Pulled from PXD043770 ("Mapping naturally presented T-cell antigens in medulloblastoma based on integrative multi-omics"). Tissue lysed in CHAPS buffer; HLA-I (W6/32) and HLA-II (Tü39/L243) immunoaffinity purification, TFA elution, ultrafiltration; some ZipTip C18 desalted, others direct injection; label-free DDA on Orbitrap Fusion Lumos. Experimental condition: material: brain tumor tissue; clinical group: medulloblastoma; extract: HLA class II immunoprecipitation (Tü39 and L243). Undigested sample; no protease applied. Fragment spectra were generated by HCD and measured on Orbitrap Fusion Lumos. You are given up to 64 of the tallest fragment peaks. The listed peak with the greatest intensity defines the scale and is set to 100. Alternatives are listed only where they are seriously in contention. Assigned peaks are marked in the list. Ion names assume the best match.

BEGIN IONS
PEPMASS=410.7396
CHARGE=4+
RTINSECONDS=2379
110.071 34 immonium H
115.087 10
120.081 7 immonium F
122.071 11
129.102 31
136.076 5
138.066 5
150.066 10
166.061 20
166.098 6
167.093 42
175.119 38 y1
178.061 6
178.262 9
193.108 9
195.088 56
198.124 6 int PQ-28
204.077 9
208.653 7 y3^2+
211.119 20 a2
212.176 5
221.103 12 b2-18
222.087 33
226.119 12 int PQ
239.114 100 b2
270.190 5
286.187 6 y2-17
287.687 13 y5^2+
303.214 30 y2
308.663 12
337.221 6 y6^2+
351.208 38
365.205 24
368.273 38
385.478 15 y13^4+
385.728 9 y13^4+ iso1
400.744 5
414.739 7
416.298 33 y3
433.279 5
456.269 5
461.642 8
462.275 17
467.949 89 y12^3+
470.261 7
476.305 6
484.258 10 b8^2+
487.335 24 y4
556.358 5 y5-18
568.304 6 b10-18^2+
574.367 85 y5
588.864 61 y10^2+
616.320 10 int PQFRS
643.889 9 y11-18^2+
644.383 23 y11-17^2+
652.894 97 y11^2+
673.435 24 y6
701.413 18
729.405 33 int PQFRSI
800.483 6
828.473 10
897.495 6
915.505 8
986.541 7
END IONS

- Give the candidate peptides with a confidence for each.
  #1 THPQFRSIVSALKR (0.99)